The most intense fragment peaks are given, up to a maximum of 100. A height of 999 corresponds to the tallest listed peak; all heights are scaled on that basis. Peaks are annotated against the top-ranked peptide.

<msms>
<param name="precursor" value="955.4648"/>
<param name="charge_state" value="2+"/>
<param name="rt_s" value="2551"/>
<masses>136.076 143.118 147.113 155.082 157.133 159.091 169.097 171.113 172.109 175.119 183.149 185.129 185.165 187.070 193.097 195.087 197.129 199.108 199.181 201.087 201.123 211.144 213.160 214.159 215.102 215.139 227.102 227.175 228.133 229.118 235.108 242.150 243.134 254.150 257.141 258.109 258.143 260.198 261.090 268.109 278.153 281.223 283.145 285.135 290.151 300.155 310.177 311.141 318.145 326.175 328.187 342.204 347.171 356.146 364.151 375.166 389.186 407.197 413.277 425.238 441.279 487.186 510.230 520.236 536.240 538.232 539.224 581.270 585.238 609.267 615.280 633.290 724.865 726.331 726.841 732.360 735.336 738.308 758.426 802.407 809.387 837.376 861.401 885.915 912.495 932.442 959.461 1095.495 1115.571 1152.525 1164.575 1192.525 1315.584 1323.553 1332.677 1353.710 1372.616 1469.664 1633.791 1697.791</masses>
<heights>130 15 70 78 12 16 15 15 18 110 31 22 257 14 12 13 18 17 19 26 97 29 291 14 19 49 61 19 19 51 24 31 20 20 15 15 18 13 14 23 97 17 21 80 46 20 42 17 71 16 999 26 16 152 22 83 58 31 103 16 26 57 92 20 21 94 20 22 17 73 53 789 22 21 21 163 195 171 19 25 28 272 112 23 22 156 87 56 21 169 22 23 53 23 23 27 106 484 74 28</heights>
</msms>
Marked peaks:
m/z 147.113: y1
m/z 278.153: y2
m/z 407.197: y3
m/z 536.240: y4
m/z 633.290: y5
m/z 732.360: y6
m/z 861.401: y7
m/z 932.442: y8
m/z 1095.495: y9
m/z 1152.525: y10
m/z 1315.584: y11
m/z 1372.616: y12
m/z 1469.664: y13
m/z 735.336: y13^2
m/z 213.160: b2
m/z 328.187: b3
m/z 389.186: y3-H2O
m/z 615.280: y5-H2O
m/z 726.331: y13-H2O^2
m/z 310.177: b3-H2O
m/z 185.165: a2
m/z 155.082: int(PG)
m/z 183.149: int(LP-CO)
m/z 197.129: int(VP)
m/z 199.108: int(PE-CO)
m/z 201.087: int(AE)
m/z 201.123: int(DL-CO)
m/z 211.144: int(LP)
m/z 215.102: int(VD)
m/z 227.102: int(PE)
m/z 229.118: int(DL)
m/z 235.108: int(YA)
m/z 261.090: int(EM)
m/z 300.155: int(AEV)
m/z 318.145: int(PGY)
m/z 356.146: int(PEE)
m/z 364.151: int(YAE)
m/z 375.166: int(PGYG)
m/z 425.238: int(VDLP)
m/z 487.186: int(PEEM)
m/z 538.232: int(PGYGY)
m/z 609.267: int(PGYGYA)
m/z 136.076: imm. Y
Proposed sequence: LVDLPGYGYAEVPEEMK
Confidence: 0.99
Modifications: none
Mass error: -1.5 ppm
Order taken from the database: L1-V2

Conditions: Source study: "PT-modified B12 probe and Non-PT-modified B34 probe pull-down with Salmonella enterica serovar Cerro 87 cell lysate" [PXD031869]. Sample: Salmonella enterica subsp. enterica serovar Cerro. The sample: strain: Cerro 87; material: cell lysate pull-down; medium: LB; treatment: PT-modified DNA probe B12 pull-down. Digestion: trypsin. The experiment used Q Exactive as its mass spectrometer.